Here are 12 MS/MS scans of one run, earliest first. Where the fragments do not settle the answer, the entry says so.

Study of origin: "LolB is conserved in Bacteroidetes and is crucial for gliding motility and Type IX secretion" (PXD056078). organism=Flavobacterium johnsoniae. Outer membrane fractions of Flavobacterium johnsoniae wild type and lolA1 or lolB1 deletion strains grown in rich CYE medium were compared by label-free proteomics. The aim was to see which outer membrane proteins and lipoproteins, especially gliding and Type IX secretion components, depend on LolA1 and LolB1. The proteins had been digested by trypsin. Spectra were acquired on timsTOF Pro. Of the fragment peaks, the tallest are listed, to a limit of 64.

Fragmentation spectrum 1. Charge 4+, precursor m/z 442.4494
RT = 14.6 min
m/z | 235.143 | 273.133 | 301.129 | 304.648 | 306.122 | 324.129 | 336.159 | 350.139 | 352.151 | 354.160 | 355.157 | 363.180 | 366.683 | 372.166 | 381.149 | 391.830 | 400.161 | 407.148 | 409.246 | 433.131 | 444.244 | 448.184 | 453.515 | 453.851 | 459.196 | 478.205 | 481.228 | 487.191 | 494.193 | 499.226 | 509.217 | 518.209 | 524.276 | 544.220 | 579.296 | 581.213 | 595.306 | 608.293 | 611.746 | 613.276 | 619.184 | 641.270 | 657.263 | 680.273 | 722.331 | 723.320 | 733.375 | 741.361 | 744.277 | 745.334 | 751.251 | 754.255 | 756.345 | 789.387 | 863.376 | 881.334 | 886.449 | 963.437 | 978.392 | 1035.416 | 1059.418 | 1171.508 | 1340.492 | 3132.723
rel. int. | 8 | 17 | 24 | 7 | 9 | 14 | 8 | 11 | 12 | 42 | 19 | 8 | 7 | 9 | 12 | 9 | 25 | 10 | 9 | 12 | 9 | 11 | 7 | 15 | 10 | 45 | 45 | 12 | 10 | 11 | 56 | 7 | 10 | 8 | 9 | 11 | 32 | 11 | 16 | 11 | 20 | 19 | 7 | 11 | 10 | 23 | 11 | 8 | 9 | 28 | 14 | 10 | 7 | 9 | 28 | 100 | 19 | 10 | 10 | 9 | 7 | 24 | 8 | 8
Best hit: AYHHSSSNQTYAGESK
Reliability: good
Interpreted peaks:
ion	m/z
b3-H2O	354.160
b3	372.166
a4	481.228
y9²⁺	499.226
b4	509.217
y11	1171.508

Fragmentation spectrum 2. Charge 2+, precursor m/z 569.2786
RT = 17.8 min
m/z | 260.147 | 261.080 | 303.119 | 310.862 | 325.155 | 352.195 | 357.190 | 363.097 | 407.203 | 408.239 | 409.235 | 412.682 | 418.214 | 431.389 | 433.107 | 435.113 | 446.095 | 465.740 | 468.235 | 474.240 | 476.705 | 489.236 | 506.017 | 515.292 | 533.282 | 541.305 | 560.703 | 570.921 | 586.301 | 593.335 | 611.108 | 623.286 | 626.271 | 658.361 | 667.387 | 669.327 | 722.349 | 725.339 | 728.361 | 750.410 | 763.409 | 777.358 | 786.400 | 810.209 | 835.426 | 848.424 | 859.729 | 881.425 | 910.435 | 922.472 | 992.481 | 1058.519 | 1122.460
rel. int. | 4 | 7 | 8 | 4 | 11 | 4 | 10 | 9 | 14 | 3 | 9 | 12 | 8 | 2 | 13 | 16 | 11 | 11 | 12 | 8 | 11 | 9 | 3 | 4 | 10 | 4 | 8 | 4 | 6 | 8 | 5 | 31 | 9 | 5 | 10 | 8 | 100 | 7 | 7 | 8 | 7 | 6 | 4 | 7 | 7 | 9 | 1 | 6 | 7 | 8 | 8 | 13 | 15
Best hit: SGASIVGGM(+15.99)SQK
Reliability: good
Interpreted peaks:
ion	m/z
y8²⁺	418.214
b6	515.292
y6	623.286
y7	722.349
y8	835.426
y9	922.472

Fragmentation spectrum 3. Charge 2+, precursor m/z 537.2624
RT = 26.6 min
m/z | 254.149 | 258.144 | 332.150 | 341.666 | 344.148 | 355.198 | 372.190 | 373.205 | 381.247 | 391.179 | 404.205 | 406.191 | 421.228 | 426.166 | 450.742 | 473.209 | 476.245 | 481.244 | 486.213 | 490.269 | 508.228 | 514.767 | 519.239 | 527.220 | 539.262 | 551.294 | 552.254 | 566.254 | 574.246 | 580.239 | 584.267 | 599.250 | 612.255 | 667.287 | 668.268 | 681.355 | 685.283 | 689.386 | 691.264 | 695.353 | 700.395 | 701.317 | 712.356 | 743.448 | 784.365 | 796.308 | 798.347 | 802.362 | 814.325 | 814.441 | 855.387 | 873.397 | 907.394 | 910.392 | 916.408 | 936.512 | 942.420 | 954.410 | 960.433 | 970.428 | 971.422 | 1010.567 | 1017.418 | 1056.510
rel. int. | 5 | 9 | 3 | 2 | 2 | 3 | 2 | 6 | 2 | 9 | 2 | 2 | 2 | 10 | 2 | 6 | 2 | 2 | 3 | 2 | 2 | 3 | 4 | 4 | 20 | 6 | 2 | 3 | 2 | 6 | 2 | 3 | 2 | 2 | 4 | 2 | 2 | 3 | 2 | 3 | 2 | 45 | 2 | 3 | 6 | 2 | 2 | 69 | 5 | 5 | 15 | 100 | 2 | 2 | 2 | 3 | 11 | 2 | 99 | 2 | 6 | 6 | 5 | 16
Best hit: LSATYFDEK
Reliability: firm
Interpreted peaks:
ion	m/z
b3-H2O	254.149
y2-H2O	258.144
b4-H2O	355.198
b4	373.205
y3	391.179
YFD internal	426.166
y5	701.317
y6-H2O	784.365
y6	802.362
y7-H2O	855.387
y7	873.397
y8-H2O	942.420
y8	960.433

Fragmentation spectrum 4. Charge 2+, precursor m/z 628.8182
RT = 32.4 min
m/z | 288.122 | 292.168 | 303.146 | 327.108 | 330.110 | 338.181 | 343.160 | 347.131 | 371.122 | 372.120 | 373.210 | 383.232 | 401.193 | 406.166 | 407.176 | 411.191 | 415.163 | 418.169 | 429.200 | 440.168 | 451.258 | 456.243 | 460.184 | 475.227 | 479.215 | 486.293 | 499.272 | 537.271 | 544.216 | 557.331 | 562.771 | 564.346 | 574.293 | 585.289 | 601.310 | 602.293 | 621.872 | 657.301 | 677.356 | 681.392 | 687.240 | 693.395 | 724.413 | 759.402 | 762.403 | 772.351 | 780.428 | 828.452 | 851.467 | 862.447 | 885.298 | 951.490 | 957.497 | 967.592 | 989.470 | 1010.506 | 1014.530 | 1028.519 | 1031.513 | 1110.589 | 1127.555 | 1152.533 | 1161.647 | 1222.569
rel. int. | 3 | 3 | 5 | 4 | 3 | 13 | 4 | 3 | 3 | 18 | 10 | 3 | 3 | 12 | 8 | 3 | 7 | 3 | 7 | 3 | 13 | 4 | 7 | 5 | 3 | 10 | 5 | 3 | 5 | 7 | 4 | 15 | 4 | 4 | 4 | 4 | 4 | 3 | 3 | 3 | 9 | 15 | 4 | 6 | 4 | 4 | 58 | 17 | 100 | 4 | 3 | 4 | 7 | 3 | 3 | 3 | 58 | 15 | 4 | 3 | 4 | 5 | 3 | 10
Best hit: DLAEAAEALPEK
Reliability: good
Interpreted peaks:
ion	m/z
y3	373.210
b4-H2O	411.191
b4	429.200
y4	486.293
y5	557.331
y8	828.452
y9	957.497
y10-H2O	1010.506
y10	1028.519

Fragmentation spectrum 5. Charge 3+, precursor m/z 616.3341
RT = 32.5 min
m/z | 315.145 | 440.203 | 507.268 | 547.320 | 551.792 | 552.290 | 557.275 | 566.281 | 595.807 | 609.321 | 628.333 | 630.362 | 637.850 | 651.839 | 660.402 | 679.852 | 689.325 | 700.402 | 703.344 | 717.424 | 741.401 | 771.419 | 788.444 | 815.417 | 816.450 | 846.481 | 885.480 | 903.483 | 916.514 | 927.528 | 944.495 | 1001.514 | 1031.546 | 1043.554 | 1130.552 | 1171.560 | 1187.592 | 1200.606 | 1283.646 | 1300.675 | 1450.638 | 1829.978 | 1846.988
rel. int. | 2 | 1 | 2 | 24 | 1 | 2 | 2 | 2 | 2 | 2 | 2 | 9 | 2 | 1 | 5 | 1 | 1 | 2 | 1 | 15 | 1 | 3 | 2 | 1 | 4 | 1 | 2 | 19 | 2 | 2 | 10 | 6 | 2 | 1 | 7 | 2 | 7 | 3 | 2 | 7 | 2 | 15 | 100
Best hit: KKEMIWQGEGIGTLTR
Reliability: fair
Other possibilities: KKEMIWQGEGLGTLTR (speculative)
I/L variants: identical fragment masses.
Interpreted peaks for the leading candidate:
ion	m/z
WQ internal	315.145
y10-H2O²⁺	507.268
y5	547.320
b9-NH3²⁺	557.275
y11²⁺	609.321
b5	630.362
y6	660.402
y7-NH3	700.402
y7	717.424
a6	788.444
b6	816.450
y8	846.481
y9-H2O	885.480
y9	903.483
b7	944.495
b8	1001.514
y10	1031.546
b9	1130.552
b10	1187.592
y11-NH3	1200.606
b11-NH3	1283.646
b11	1300.675
parent	1846.988

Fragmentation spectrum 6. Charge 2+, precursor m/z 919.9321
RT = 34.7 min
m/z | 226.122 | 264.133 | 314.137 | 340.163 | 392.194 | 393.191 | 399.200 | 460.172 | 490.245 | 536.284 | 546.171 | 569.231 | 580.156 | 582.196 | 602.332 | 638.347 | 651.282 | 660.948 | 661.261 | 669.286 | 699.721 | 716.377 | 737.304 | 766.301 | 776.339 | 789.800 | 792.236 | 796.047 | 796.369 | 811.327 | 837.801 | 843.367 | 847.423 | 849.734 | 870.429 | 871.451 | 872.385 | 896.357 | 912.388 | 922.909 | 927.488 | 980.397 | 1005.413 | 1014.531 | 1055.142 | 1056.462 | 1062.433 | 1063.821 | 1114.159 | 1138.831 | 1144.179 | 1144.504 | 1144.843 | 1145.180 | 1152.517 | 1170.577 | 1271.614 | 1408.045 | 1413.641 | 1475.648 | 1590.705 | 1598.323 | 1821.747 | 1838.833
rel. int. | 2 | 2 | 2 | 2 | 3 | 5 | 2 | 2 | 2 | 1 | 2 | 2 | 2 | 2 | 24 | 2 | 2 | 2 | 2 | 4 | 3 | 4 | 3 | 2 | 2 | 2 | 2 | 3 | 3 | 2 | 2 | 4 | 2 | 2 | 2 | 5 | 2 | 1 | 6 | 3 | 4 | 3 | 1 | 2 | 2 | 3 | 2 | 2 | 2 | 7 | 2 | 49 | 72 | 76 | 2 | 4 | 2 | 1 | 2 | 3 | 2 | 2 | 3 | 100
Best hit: FTDGFTNEGPGNPIMNK
Reliability: good
Interpreted peaks:
ion	m/z
y3	392.194
y5	602.332
b6-H2O	651.282
b6	669.286
y6	716.377
b7-NH3	766.301
b8	912.388
y9	927.488
y11	1170.577
y12	1271.614
y15	1590.705
parent	1838.833

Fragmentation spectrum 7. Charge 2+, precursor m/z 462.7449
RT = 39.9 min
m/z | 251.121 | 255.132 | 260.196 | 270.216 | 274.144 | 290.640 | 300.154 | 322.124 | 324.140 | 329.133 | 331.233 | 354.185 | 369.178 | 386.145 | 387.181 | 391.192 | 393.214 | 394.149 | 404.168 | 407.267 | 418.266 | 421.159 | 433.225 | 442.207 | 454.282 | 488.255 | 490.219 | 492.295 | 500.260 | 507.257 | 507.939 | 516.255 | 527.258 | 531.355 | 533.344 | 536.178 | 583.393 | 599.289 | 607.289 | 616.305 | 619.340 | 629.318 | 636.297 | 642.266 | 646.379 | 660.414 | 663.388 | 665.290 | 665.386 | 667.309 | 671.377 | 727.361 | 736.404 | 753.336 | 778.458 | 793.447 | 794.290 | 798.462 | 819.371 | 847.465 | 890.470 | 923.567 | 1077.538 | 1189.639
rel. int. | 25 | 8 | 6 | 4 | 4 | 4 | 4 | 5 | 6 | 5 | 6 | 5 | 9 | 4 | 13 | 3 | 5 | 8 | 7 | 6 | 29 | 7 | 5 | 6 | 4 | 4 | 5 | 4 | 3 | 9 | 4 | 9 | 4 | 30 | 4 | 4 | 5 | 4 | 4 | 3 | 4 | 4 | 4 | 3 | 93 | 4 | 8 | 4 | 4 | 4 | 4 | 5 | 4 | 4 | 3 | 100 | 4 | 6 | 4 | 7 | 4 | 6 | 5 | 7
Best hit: MFDISALK
Reliability: firm
Interpreted peaks:
ion	m/z
a2	251.121
y2	260.196
y3	331.233
b3	394.149
y4	418.266
y5	531.355
y6	646.379
b6	665.290
y7	793.447

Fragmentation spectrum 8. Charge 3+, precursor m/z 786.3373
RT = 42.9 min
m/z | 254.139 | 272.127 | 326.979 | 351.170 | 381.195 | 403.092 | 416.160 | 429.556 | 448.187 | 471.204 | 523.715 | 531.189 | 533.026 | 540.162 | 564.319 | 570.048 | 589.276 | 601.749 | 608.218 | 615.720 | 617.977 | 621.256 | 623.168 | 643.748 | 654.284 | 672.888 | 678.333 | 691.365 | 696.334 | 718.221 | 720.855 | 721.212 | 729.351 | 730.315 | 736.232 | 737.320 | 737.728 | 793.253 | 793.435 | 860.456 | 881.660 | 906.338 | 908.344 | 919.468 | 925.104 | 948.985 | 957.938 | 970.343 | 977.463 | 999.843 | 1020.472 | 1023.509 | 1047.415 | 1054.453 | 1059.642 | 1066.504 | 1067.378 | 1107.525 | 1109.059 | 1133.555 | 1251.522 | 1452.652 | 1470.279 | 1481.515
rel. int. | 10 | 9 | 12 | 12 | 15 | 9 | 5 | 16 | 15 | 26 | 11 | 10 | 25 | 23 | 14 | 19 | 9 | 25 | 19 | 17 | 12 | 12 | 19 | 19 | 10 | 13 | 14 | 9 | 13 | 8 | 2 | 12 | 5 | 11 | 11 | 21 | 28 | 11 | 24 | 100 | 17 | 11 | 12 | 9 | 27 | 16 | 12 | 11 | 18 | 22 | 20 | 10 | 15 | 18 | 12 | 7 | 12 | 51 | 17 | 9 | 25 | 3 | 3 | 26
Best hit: ENC(+57.02)TAC(+57.02)GLC(+57.02)ALSC(+57.02)PAEAITMK
Reliability: good
Interpreted peaks:
ion	m/z
SC(+57.02)PA internal	416.160
b6-H2O	718.221
b6	736.232
b7	793.253
y8	860.456
b8	906.338
y18²⁺	977.463
y9	1020.472
y10	1107.525

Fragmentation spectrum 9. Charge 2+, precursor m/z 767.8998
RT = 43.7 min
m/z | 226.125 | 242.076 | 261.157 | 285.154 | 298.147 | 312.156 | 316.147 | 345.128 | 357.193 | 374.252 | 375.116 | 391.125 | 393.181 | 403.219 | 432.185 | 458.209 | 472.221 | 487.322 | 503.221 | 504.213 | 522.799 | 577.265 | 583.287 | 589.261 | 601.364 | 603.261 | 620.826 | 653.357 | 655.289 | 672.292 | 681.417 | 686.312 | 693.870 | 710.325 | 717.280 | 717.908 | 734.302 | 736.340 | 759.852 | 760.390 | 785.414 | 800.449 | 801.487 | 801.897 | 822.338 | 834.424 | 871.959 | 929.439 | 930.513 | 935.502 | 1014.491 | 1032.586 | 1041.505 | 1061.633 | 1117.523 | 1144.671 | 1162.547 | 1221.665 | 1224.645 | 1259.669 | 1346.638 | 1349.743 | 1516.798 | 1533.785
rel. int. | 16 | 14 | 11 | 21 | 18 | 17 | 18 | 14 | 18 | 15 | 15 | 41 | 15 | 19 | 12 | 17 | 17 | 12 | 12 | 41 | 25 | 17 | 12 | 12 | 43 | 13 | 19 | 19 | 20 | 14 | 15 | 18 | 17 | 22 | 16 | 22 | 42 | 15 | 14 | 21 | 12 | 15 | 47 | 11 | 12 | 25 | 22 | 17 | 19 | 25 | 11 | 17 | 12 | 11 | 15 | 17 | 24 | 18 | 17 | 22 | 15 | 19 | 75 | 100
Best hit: MGSDLTESLNLLNK
Reliability: firm
Interpreted peaks:
ion	m/z
y2	261.157
SDL internal	316.147
b4	391.125
y4	487.322
b5	504.213
y5	601.364
y13-NH3²⁺	693.870
b7	734.302
y7	801.487
y8	930.513
y10	1144.671
y11	1259.669

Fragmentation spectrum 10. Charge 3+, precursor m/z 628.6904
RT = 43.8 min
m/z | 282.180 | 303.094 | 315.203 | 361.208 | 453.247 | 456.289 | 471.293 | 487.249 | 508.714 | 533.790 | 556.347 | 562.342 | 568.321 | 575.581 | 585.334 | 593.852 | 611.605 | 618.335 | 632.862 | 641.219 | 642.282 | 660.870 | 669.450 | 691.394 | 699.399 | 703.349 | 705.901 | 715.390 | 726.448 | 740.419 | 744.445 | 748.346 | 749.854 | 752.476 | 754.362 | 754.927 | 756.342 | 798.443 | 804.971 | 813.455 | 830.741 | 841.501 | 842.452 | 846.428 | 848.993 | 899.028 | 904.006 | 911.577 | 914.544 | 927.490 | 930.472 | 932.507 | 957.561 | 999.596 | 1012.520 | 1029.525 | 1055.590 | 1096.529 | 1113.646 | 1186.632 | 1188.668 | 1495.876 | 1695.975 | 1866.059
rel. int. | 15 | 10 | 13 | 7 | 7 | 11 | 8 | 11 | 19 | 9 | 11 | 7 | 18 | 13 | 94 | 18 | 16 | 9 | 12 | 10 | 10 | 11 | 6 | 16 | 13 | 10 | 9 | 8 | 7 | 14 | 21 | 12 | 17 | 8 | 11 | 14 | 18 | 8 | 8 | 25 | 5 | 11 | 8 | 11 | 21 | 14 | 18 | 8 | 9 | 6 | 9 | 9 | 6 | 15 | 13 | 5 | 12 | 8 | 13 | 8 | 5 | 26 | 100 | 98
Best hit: STSIVRVLTNDLGVNPAK
Reliability: firm
Interpreted peaks:
ion	m/z
y3	315.203
y6	585.334
y15²⁺	804.971
y8	813.455
y17²⁺	899.028
y9	927.490
b9	957.561
b11	1186.632
y14	1495.876
y16	1695.975

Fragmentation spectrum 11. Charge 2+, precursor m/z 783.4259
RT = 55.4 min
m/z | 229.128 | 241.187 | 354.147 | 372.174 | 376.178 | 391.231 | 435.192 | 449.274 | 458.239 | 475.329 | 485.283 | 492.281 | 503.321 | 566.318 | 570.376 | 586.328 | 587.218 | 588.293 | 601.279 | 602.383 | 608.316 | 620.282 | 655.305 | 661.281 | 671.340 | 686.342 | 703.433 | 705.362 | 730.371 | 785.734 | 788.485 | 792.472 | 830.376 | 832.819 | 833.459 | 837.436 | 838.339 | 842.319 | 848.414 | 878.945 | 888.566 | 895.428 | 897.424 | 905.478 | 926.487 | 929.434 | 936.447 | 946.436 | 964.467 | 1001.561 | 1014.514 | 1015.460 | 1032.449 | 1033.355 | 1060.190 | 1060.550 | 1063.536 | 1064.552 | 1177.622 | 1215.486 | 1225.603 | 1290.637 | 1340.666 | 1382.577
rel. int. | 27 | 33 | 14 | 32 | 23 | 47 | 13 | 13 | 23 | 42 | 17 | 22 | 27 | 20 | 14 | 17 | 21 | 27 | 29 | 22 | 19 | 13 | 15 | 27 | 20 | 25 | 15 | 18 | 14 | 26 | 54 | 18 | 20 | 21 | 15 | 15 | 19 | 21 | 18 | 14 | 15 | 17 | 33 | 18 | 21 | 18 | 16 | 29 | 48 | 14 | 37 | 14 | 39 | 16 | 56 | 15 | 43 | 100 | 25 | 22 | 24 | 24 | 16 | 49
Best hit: LIYIVEDLDMITK
Reliability: good
Interpreted peaks:
ion	m/z
a4	475.329
y4	492.281
b4	503.321
b5	602.383
y8	964.467
y9	1063.536

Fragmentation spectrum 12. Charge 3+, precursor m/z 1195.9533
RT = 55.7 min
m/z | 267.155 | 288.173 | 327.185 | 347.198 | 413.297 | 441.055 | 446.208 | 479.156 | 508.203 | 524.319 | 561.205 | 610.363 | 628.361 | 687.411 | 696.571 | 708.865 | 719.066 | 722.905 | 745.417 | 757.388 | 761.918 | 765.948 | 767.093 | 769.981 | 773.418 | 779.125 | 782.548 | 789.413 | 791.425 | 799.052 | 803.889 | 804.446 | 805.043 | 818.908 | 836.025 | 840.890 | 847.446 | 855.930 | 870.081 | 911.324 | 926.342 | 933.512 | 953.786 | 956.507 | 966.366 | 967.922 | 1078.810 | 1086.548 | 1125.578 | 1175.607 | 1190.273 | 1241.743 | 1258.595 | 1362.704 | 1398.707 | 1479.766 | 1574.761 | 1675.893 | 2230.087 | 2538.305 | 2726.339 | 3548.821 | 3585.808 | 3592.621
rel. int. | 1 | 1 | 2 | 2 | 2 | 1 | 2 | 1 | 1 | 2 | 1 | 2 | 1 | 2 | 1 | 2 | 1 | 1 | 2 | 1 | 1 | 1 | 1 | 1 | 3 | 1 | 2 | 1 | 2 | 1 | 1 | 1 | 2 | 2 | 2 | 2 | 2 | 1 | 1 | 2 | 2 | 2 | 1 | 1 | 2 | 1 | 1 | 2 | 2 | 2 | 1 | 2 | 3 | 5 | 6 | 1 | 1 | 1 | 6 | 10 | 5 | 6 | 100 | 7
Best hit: VNILTSYAADPIVGAETNTHFIVENDPLIMAEK
Reliability: tentative
Interpreted peaks:
ion	m/z
y3	347.198
b5-NH3	524.319
b6-H2O	610.363
b6	628.361
b7-H2O	773.418
b7	791.425
b9	933.512
y19²⁺	1086.548
parent-NH3³⁺	1190.273
y25²⁺	1362.704
y27²⁺	1479.766
y23	2538.305